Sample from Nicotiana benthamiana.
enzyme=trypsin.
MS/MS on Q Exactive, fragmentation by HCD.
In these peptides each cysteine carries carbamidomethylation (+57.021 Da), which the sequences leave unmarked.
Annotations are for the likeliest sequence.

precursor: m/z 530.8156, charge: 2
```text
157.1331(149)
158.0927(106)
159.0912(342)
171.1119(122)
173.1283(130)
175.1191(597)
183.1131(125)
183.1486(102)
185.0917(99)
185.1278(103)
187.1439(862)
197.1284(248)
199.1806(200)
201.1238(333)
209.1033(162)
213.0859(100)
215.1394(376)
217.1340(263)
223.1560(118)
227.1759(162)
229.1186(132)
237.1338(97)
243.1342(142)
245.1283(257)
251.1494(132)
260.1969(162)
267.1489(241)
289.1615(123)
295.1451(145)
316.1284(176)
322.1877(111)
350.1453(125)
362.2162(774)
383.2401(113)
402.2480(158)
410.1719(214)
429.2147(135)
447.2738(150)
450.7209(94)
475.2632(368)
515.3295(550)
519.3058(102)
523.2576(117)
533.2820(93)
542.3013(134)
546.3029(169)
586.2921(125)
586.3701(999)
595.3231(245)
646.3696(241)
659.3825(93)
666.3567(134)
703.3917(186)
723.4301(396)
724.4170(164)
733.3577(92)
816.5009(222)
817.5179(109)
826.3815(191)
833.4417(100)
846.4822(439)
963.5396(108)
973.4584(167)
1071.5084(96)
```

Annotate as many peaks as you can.
158.09: y1-NH3
175.12: y1
197.13: a2
289.16: y2
322.19: int(IHA)
362.22: y6²⁺
402.25: y3
447.27: a4
475.26: b4
515.33: y4
546.30: b5
586.37: y5
659.38: b6
723.43: y6

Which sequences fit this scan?
(-17.03)-QLIHALLNR
Probability: 99%

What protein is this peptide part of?
non-specific serine/threonine protein kinase (LOC104250174, A0A1U7Z0Z6, Nicotiana sylvestris), residues 886 to 894; it is shared, with other genes numbering 2.